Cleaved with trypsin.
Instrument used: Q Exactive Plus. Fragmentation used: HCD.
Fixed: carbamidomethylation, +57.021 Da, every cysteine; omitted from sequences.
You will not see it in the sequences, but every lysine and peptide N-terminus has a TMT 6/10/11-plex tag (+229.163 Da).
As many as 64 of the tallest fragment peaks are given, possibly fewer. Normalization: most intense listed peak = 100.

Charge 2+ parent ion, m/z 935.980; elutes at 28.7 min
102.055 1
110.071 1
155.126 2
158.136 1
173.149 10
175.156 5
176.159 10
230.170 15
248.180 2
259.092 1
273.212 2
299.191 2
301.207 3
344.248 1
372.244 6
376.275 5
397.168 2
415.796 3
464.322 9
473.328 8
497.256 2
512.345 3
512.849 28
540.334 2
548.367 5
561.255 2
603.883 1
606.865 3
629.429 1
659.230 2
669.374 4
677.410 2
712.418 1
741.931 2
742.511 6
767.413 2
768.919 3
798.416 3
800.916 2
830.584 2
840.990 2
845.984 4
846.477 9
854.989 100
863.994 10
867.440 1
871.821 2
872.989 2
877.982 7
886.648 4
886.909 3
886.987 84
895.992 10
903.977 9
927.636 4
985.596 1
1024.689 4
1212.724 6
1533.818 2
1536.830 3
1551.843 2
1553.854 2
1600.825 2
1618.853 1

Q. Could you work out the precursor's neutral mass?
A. Evaluating 2 × (m/z − 1.00728) gives 1869.945 Da.

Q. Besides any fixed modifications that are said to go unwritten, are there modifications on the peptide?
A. Yes, phosphorylation on S1 and oxidation on M2.

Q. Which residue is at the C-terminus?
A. Lysine, symbol K.

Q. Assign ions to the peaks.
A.
* 376.275 = y1 +K
* 473.328 = y2 +P
* 629.429 = y3 +R
* 742.511 = y4 +L
* 985.596 = y6 +NE
* 1212.724 = y8 +NL
* 606.865 = y8^2+
* 397.168 = b1 +S[+79.9663]
* 659.230 = b3 +M[+15.9949]D
* 561.255 = b3-H3PO4
* 886.987 = precursor-H3PO4^2+
* 903.977 = precursor-CH4SO^2+
* 102.055 = imm(E)
* 230.170 = tag ion

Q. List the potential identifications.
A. S[+79.9663]M[+15.9949]DNLNELRPK (near certain)